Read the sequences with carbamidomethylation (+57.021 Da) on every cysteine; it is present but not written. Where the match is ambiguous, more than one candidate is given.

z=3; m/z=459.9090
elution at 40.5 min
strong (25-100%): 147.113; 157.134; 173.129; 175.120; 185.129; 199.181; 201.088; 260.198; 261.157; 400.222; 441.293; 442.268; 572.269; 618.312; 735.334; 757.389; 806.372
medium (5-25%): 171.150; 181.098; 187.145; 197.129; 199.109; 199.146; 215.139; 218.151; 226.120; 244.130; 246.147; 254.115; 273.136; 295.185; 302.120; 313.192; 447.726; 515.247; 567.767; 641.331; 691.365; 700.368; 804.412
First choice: LLQEHGPEEVAR (90%)
Modifications: none; Formula: C59H96N18O20; Precursor error: +0.2 ppm; Intensity explained: 15%; Backbone bonds with an ion: 4 of 11; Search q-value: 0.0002; Protein match: von Willebrand factor A domain-containing protein 8 (A0A8R2LWI2); Position in protein: 202-213; Residues the ladder does not order: L1-E4, P7-A11
Explained peaks:
175.120,y1 +R
700.368,y6
757.389,y7 +G
447.726,y8++ +H
567.767,y10-NH3++
199.181,a2

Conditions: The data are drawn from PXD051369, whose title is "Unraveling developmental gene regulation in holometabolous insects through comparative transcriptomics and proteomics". Species: Bombyx mori. Cryo-milled whole animals lysed in LDS/DTT, short NuPAGE gel run, in-gel trypsin digestion, C18 StageTips; 50 cm C18 nanoLC, Orbitrap Exploris 480, positive mode, top-20 DDA; MaxQuant LFQ. Recorded for this sample: material: whole animal; time: pupa, day 3 post-pupation; stage: pupa. Proteins were cut into peptides with trypsin. Setup: Orbitrap Exploris 480, HCD.